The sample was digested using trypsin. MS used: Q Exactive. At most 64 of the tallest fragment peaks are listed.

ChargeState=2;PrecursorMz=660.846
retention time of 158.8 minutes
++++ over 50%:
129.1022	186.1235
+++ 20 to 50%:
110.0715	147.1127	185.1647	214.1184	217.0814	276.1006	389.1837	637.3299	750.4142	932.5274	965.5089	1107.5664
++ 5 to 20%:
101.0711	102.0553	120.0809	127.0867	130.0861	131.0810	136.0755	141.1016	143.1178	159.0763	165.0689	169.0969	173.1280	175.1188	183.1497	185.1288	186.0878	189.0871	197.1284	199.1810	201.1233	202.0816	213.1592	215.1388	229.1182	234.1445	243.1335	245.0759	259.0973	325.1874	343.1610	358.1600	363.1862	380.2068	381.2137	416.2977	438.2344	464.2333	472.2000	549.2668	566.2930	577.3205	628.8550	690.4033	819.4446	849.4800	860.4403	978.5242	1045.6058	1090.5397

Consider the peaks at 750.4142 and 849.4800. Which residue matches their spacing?
The difference is 99.0658, which corresponds to valine (V), residue mass 99.0684.

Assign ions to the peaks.
m/z 147.1127: y(1)
m/z 234.1445: y(2)
m/z 381.2137: y(3)
m/z 438.2344: y(4)
m/z 566.2930: y(5)
m/z 637.3299: y(6)
m/z 750.4142: y(7)
m/z 849.4800: y(8)
m/z 978.5242: y(9)
m/z 1107.5664: y(10)
m/z 214.1184: b(2)
m/z 343.1610: b(3)
m/z 472.2000: b(4)
m/z 129.1022: y(1)-H2O
m/z 130.0861: y(1)-NH3
m/z 549.2668: y(5)-NH3
m/z 1090.5397: y(10)-NH3
m/z 186.1235: a(2)
m/z 185.1288: int IA
m/z 185.1647: int VI-CO
m/z 186.0878: int QG
m/z 201.1233: int VE-CO
m/z 213.1592: int VI
m/z 229.1182: int VE
m/z 358.1600: int VEE
m/z 101.0711: Imm-Q
m/z 102.0553: Imm-E
m/z 120.0809: Imm-F

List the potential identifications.
* NVEEVIAQGFSK, 99%